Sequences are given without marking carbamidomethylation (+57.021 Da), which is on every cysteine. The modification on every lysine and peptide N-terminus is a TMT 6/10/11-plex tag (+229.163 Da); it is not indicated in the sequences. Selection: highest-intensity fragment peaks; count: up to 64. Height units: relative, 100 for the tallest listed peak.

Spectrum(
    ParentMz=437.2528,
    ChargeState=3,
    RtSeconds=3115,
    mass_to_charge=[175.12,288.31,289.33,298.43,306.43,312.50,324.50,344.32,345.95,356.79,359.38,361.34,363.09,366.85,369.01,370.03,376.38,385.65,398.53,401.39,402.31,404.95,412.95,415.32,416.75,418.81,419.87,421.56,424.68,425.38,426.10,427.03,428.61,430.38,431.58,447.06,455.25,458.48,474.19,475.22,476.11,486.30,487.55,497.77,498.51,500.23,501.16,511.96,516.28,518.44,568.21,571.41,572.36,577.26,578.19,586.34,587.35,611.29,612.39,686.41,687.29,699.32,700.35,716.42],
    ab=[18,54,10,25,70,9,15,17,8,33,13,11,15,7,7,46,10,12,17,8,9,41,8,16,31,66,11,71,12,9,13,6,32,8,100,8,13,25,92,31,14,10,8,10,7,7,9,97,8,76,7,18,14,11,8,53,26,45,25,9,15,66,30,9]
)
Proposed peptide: EVQLHGEIR
Confidence: likely, 80%
Lower-ranked matches: EVQIHGEIR (unlikely, 15%)
Fragment annotation for the leading candidate: 175.12 y(1), 288.31 y(2), 306.43 y(5)++, 359.38 b(1), 363.09 y(6)++, 418.81 b(5)++, 430.38 a(2), 431.58 p-H2O+++, 474.19 y(4), 475.22 y(4) M+1, 511.96 b(7)++, 586.34 b(3), 587.35 b(3) M+1, 611.29 y(5), 699.32 b(4), 700.35 b(4) M+1

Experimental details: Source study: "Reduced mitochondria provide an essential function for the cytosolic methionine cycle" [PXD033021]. Sampled organism(s): Paratrimastix pyriformis. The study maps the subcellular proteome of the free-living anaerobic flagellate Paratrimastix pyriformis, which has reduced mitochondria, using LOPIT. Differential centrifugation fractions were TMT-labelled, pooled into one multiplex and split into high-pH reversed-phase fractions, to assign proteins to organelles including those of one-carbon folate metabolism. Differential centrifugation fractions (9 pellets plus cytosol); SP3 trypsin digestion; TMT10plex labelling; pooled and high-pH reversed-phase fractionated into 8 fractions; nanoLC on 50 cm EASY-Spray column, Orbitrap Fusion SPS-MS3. The sample: material: cells; tmt channels: differential centrifugation subcellular fractions (LOPIT). Proteins were proteolysed with trypsin. Acquired on Orbitrap Fusion with CID. Low-resolution MS/MS; allow 0.5 m/z on fragment masses.